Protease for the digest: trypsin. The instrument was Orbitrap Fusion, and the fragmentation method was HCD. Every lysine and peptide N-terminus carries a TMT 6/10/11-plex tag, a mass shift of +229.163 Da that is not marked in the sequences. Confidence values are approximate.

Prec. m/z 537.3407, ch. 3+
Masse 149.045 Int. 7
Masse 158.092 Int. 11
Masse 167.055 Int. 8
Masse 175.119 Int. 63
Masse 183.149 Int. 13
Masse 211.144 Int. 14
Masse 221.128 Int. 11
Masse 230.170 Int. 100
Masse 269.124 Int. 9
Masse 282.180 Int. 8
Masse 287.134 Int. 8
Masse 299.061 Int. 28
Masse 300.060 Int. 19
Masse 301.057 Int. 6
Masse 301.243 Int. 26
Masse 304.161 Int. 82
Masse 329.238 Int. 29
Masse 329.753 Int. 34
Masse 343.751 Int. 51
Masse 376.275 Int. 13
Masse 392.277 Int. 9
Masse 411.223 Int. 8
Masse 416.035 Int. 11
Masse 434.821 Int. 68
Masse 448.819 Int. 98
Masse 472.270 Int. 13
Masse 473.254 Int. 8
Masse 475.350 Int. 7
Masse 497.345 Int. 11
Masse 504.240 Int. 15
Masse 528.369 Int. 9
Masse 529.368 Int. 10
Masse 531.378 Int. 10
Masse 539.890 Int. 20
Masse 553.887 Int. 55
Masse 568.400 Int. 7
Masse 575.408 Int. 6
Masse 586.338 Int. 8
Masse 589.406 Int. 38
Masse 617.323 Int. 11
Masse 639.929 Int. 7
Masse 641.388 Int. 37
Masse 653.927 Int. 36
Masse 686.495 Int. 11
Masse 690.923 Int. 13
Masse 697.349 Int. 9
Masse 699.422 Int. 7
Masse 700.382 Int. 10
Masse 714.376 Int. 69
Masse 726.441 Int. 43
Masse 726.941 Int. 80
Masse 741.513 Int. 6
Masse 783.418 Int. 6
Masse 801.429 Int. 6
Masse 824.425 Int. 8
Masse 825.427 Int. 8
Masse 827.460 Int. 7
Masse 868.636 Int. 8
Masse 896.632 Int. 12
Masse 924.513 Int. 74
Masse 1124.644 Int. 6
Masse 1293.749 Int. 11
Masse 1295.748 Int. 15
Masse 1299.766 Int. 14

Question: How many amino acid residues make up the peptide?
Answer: 10 residues in total.

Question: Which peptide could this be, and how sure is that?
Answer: VKPLPLAEER
Confidence: high, 99%
Lower-ranked matches: none in contention

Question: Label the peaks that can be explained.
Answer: 175.12 is y1+, 304.16 is y2+, 504.24 is y4+, 617.32 is y5+, 714.38 is y6+, 827.46 is y7+, 924.51 is y8+, 641.39 is y9++, 329.24 is b1+, 686.50 is b2+, 343.75 is b2++, 392.28 is b3++, 896.63 is b4+, 448.82 is b4++, 497.35 is b5++, 553.89 is b6++, 589.41 is b7++, 653.93 is b8++, 158.09 is y1-NH3+, 287.13 is y2-NH3+, 697.35 is y6-NH3+, 301.24 is a1+, 868.64 is a4+, 183.15 is int(PL-CO), 211.14 is int(PL), 282.18 is int(PLA), 411.22 is int(PLAE), 568.40 is int(KPL), 230.17 is whole tag

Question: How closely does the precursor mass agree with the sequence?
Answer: Calculated m/z 537.3396 implies an error of +2.1 ppm.

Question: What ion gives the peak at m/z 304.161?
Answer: Ion: y2+. m/z: 304.161. Corresponds to the last 2 residues (ER), charge 1+.